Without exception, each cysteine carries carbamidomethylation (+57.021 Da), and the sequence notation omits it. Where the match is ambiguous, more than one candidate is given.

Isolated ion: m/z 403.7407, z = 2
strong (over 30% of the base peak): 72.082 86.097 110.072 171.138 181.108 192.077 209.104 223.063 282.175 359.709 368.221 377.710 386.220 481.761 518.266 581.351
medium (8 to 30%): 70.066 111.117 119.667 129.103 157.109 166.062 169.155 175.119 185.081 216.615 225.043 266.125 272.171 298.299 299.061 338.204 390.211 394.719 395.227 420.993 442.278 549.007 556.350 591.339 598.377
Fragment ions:
175.119 → y(1)
272.171 → y(2)
598.377 → y(5)
368.221 → y(6)^2+
209.104 → b(2)
266.125 → b(3)
157.109 → y(1)-H2O
581.351 → y(5)-NH3
359.709 → y(6)-NH3^2+
181.108 → a(2)
395.227 → p-NH3^2+
70.066 → imm P
86.097 → imm L/I
110.072 → imm H
Best candidate: AHGLRPR
Probability correct: 98%
Also possible: nothing close
Modified residues: none; Elemental formula: C34H59N15O8; Calculated mass: 805.4671 Da; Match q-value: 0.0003; Protein match: Beta-ketoadipyl CoA thiolase with thiolase-like domain, phenylacetic acid metabolism (FRAAL3092, Q0RL69); Organism: Frankia alni

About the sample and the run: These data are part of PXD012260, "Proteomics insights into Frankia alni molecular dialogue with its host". Sampled organism(s): Frankia alni ACN14a. The sample: strain: ACN14a. Peptides were produced with trypsin as the protease. The measurements were made on Q Exactive.